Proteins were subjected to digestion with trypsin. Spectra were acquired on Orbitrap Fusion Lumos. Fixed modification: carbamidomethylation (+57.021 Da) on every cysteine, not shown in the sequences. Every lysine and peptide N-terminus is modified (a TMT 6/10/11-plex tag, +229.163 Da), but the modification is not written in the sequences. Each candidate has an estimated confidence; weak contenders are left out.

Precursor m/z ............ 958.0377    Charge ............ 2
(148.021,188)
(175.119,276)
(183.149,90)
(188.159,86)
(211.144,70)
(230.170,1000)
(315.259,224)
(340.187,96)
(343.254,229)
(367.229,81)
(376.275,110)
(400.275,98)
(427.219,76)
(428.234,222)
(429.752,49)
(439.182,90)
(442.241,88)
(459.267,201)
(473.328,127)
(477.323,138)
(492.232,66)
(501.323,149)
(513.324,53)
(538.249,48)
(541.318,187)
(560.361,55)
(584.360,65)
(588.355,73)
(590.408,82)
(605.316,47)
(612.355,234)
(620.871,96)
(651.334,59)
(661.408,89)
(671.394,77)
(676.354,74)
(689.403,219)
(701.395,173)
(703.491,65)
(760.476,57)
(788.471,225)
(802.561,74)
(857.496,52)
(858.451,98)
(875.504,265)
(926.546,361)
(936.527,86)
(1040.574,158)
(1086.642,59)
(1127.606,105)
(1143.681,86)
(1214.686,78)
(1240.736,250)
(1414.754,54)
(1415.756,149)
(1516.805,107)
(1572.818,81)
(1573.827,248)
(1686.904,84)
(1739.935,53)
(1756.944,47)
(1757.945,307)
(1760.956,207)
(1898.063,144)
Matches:
1. LGTSTVSPIELENAVR	0.99
Molecular formula: C80[13C]4H144N21[15N]O28
Monoisotopic mass: 1914.0625 Da
Precursor mass error: -0.9 ppm
Bonds covered: 10 of 15
Peak assignments:
* 175.119 = y1
* 230.170 = tag ion
* 315.259 = a1
* 340.187 = PIE internal
* 343.254 = b1
* 400.275 = b2
* 427.219 = SPIE internal
* 442.241 = y4-NH3
* 459.267 = y4
* 473.328 = a3
* 501.323 = b3
* 560.361 = a4
* 588.355 = b4
* 661.408 = a5
* 671.394 = b5-H2O
* 689.403 = b5
* 701.395 = y6
* 760.476 = a6
* 788.471 = b6
* 857.496 = b7-H2O
* 875.504 = b7
* 1040.574 = y9
* 1127.606 = y10
* 1214.686 = b10
* 1414.754 = y13
* 1572.818 = y15